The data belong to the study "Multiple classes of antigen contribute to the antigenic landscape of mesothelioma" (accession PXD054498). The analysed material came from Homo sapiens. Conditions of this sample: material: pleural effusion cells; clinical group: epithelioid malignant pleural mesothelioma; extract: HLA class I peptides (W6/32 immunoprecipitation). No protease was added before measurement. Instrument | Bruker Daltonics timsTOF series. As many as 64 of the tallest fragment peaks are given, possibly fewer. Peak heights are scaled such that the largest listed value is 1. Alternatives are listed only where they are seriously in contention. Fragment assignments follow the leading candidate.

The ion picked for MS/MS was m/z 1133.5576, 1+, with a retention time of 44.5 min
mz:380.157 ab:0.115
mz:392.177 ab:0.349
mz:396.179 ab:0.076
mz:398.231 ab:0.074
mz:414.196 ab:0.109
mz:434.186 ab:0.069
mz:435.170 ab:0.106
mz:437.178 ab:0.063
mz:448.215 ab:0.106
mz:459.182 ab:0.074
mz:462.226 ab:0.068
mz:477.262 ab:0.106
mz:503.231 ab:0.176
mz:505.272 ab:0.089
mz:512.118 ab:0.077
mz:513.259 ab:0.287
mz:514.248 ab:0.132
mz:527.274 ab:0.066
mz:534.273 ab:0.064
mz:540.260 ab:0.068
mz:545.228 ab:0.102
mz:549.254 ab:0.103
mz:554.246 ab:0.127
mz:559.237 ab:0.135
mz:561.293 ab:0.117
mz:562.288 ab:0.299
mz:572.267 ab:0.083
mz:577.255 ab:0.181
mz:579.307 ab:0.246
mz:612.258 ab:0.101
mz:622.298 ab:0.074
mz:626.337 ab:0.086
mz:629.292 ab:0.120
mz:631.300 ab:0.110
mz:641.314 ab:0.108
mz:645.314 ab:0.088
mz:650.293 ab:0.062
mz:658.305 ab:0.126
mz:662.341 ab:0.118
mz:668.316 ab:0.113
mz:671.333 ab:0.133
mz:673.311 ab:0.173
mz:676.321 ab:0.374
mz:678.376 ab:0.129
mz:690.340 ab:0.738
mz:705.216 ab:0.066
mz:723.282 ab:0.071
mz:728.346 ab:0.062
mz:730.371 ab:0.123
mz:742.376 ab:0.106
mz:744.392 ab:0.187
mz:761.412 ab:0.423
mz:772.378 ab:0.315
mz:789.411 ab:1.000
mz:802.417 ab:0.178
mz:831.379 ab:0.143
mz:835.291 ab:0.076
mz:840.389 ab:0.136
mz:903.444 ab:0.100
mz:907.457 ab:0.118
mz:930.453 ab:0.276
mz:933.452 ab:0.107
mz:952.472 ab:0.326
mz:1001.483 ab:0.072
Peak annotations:
mz,ion
572.27,y(4)
629.29,y(5) +G
742.38,y(6) +I
392.18,b(3) +YLD
505.27,b(4) +I
562.29,b(5) +G
690.34,b(6) +Q
789.41,b(7) +V
952.47,b(8) +Y
612.26,y(5)-NH3
840.39,y(7)-NH3
673.31,b(6)-NH3
772.38,b(7)-NH3
477.26,a(4)
662.34,a(6)
761.41,a(7)
414.20,DIGQ internal
448.22,GQVY internal
Best hit: YLDIGQVYY
Estimated probability: 90%
Not ruled out: none close
Modifications: none
Share of listed intensity explained: 46%
Backbone bonds with an ion: 6 of 8
Protein: Tetratricopeptide repeat protein 22 (TTC22, Q5TAA0)
Protein's organism: Homo sapiens
Precursor neutral mass: 1132.550 Da
Order not fixed by the main ion series: Y1-D3